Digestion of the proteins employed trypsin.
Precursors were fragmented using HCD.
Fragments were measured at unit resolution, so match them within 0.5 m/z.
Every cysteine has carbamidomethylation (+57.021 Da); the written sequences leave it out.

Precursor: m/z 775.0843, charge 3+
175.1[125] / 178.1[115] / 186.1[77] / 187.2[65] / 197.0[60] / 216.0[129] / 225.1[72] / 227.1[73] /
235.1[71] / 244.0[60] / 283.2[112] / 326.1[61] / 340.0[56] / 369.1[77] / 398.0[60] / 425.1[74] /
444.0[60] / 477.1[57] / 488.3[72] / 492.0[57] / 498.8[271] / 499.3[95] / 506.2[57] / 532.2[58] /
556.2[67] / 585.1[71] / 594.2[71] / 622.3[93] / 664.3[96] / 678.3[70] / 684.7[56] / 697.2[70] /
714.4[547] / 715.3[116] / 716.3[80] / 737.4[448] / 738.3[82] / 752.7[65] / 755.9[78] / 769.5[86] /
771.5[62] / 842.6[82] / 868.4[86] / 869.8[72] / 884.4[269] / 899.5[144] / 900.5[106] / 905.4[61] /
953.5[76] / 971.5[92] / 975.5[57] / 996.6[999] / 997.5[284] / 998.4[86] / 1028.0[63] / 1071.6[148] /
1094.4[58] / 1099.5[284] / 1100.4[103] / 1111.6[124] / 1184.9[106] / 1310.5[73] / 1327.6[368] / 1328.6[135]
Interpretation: RPSAPIDFSQIDPGKPESILR (99%)
Modified residues: none
Molecular formula: C103H167N29O32
Intensity explained: 60%
Cleavages seen: 12 of 20
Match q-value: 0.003
Order not fixed by the main ion series: R1-I6, P16-E17, S18-L20
Annotated peaks: 175.1 y1, 488.3 y4, 714.4 y6, 842.6 y7, 899.5 y8, 996.6 y9, 498.8 y9++, 1111.6 y10, 622.3 b6, 737.4 b7, 884.4 b8, 971.5 b9, 1099.5 b10, 1327.6 b12, 664.3 b12++, 715.3 y6 isotope, 738.3 b7 isotope, 900.5 y8 isotope, 997.5 y9 isotope, 1100.4 b10 isotope, 1328.6 b12 isotope